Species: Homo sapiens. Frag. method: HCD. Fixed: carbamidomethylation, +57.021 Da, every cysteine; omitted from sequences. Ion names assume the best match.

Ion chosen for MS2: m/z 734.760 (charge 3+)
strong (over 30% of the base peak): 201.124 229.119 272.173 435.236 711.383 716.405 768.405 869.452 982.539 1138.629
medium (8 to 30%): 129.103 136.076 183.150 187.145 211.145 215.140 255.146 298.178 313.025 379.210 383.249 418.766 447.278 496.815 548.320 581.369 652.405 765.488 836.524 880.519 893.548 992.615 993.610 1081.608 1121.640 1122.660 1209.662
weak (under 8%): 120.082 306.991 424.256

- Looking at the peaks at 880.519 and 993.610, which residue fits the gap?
  Observed difference: 113.091. Matching residue: leucine or isoleucine (L/I). Residue mass: 113.084.

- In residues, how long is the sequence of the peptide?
  The peptide is 21 residues long.

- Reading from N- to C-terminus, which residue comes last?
  R, that is, arginine.

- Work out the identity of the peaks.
  272.17 -> y2 | 435.24 -> y3 | 548.32 -> y4 | 711.38 -> y5 | 768.41 -> y6 | 869.45 -> y7 | 982.54 -> y8 | 1081.61 -> y9 | 1138.63 -> y10 | 1209.66 -> y11 | 229.12 -> b2 | 880.52 -> b9 | 993.61 -> b10 | 255.15 -> y2-NH3 | 201.12 -> a2 | 298.18 -> a3 | 183.15 -> int(PI-CO) | 187.15 -> int(LT-CO) | 211.15 -> int(PI) | 215.14 -> int(LT) | 581.37 -> int(PISLGL) | 136.08 -> immonium Y

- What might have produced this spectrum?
  VEPISLGLALAGVLTGYIYPR
How sure: 99%

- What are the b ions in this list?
  b2, b9 and b10.

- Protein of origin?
  Torsin-1A (TOR1A, O14656), residues 21 to 41.

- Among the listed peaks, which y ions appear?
  y2, y3, y4, y5, y6, y7, y8, y9, y10 and y11.

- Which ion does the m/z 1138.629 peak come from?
  m/z 1138.629 represents y10, namely the last 10 residues (GVLTGYIYPR), charge 1+.